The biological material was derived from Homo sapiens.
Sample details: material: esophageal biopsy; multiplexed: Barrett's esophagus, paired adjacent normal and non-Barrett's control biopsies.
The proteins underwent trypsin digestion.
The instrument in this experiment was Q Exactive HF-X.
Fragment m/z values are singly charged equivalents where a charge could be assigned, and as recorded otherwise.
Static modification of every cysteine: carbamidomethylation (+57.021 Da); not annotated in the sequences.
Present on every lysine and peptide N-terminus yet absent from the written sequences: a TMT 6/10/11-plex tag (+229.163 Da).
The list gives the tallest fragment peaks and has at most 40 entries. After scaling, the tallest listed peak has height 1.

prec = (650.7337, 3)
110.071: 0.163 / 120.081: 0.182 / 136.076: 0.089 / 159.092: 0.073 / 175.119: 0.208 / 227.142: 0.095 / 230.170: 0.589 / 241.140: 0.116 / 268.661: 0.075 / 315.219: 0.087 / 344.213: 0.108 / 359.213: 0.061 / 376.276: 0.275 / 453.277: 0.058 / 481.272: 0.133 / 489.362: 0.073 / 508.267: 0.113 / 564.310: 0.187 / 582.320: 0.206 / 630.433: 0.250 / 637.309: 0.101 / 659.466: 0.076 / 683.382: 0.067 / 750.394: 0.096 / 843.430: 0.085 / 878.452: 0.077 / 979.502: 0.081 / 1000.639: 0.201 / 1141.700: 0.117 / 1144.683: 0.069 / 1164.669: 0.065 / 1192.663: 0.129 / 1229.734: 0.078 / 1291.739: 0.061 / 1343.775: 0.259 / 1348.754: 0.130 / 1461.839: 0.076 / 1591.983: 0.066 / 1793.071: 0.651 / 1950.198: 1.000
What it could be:
- EAFEKEVGIIK (prob. 99%)
Modified residues: only the fixed ones | Formula: C82[13C]12H155N16[15N]3O24 | Calculated mass: 1949.1806 Da | Taxon: Homo sapiens | Neutral mass: 1949.179 Da
Fragment annotation:
y1	376.276
y2	489.362
y4	659.466
y10	1591.983
b1	359.213
b6	1192.663
b7	1291.739
b8	1348.754
b9	1461.839
a6	1164.669
precursor	1950.198
immonium F	120.081
tag ion	230.170